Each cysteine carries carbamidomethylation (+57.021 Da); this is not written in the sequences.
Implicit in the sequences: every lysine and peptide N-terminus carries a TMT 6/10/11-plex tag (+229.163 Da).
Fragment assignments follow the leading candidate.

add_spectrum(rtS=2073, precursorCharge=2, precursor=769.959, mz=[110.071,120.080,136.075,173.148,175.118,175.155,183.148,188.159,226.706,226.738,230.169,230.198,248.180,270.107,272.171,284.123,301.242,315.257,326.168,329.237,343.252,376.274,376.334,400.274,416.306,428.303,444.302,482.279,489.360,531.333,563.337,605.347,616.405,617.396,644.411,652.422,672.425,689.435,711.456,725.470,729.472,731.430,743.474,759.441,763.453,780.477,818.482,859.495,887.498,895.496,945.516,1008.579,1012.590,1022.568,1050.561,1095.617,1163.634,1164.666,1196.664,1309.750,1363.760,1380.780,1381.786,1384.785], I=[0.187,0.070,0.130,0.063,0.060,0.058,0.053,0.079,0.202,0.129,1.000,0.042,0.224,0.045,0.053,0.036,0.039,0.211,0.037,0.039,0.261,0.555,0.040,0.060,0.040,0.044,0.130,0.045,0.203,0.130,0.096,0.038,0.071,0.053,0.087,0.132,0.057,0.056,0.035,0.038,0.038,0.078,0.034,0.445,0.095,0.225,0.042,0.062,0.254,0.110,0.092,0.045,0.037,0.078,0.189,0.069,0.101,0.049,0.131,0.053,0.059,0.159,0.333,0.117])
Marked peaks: 136.075: immonium Y | 230.169: whole tag | 315.257: a(1) | 343.252: b(1) | 376.274: y(1) | 416.306: a(2) | 444.302: b(2) | 489.360: y(2) | 531.333: b(3) | 644.411: b(4) | 652.422: y(3) | 759.441: b(5) | 763.453: y(4)-17 | 780.477: y(4) | 859.495: a(6) | 887.498: b(6) | 895.496: y(5) | 1008.579: y(6) | 1022.568: a(7) | 1050.561: b(7) | 1095.617: y(7) | 1163.634: b(8) | 1196.664: y(8)
Proposed peptide: LTSLDQYIK
Confidence in the match: high, 99%
Also possible: -
PTMs: only the fixed ones
Calculated monoisotopic mass: 1537.9121 Da
Bond coverage: 8 of 8

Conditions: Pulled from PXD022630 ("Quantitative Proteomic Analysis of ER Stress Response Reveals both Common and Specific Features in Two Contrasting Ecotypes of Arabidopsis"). The sample derives from Arabidopsis thaliana. Whole 9-day-old seedlings treated 12 h with 5 µg/mL tunicamycin or untreated; urea lysis, TCA precipitation, trypsin digestion, TMT labelling, high-pH reverse-phase fractionation, nanoLC-MS/MS on Q Exactive Plus. Sample conditions: material: whole seedlings. The peptides come from proteins digested with trypsin. Peptide fragmentation: HCD.